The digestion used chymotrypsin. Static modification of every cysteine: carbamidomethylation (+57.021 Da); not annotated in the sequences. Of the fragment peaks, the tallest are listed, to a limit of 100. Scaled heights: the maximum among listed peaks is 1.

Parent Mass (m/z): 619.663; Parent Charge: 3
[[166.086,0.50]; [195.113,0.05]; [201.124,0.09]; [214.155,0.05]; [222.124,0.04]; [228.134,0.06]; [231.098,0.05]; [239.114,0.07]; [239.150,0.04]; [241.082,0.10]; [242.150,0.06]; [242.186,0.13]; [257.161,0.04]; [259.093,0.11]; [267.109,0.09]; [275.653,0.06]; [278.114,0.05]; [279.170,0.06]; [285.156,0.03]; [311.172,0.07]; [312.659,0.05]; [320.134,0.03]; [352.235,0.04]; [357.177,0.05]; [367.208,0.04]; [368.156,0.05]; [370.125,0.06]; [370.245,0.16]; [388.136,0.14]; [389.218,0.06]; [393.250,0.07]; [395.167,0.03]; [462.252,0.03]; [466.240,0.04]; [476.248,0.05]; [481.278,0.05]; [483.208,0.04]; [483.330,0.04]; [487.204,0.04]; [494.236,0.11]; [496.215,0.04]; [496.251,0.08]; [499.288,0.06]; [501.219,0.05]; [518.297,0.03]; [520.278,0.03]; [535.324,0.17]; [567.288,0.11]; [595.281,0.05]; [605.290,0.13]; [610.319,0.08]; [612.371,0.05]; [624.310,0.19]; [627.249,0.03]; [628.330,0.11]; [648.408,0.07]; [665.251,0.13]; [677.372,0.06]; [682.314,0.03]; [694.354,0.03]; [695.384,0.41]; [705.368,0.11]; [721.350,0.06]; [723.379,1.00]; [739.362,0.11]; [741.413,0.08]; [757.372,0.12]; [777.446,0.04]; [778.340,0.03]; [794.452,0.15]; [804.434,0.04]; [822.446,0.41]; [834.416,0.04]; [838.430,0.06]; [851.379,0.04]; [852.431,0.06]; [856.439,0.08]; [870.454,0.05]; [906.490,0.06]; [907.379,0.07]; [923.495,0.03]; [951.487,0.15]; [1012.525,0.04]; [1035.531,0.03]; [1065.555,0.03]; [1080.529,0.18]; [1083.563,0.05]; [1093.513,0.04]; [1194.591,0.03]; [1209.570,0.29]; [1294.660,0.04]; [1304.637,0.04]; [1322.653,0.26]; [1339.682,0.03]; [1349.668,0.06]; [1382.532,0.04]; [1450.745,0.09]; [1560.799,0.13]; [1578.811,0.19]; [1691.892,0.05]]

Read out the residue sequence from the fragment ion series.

With a charge of 3+, the precursor at m/z 619.663 amounts to 1855.967 Da as a neutral molecule.

y ladder as read from the C-terminus, with water plus a proton (19.018) as the base:
y1 166.086: +147.068 = F
y2 279.170: +113.084 = L/I
y4 535.324: +256.154 = tentatively K + Q, order unknown
y5 648.408: +113.084 = L/I
y6 777.446: +129.038 = E
y7 906.490: +129.044 = E
y8 1035.531: +129.041 = E
From the last y ion to the intact peptide (MH+): 821.44 = a gap, left open

b series, read from the N-terminus, starting from a proton (1.007):
b? 367.208: +366.201 = a gap, left open
b? 496.251: +129.043 = E
b? 567.288: +71.037 = A
b? 624.310: +57.022 = G
b? 723.379: +99.069 = V
b? 822.446: +99.067 = V
b? 951.487: +129.041 = E
b? 1080.529: +129.042 = E
b? 1209.570: +129.041 = E
b? 1322.653: +113.083 = L/I
b? 1450.745: +128.092 = K
b? 1578.811: +128.066 = Q
b? 1691.892: +113.081 = L/I
From the last b ion to the whole peptide (MH+, less water): 147.07 = F

The steps fix {366.201}EAGVVEEELKQLF, where a mass stands for residues that they leave open. Mass does not tell L from I, so L stands for either.

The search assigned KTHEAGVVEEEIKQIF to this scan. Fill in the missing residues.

Gap 366.201 -> KTH (366.202)
Its calculated mass is 1855.968 Da, and the precursor gives 1855.967.

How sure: very high, 99%
Peaks accounted for:
m/z 166.086: y1+
m/z 279.170: y2+
m/z 535.324: y4+
m/z 648.408: y5+
m/z 777.446: y6+
m/z 906.490: y7+
m/z 1035.531: y8+
m/z 367.208: b3+
m/z 496.251: b4+
m/z 567.288: b5+
m/z 624.310: b6+
m/z 312.659: b6++
m/z 723.379: b7+
m/z 822.446: b8+
m/z 951.487: b9+
m/z 476.248: b9++
m/z 1080.529: b10+
m/z 1209.570: b11+
m/z 605.290: b11++
m/z 1322.653: b12+
m/z 1450.745: b13+
m/z 1578.811: b14+
m/z 1691.892: b15+
m/z 389.218: y3-H2O+
m/z 518.297: y4-NH3+
m/z 705.368: b7-H2O+
m/z 804.434: b8-H2O+
m/z 1304.637: b12-H2O+
m/z 1560.799: b14-H2O+
m/z 695.384: a7+
m/z 794.452: a8+
m/z 923.495: a9+
m/z 1294.660: a12+
m/z 214.155: internal QI-CO
m/z 228.134: internal AGV
m/z 231.098: internal EE-CO
m/z 239.114: internal TH
m/z 241.082: internal EE-H2O
m/z 242.150: internal QI
m/z 242.186: internal IK
m/z 257.161: internal KQ
m/z 259.093: internal EE
m/z 267.109: internal HE
m/z 357.177: internal EAGV
m/z 368.156: internal THE
m/z 370.125: internal EEE-H2O
m/z 370.245: internal IKQ
m/z 388.136: internal EEE
m/z 395.167: internal HEAG
m/z 483.330: internal IKQI
m/z 487.204: internal VEEE
m/z 499.288: internal EIKQ
m/z 501.219: internal EEEI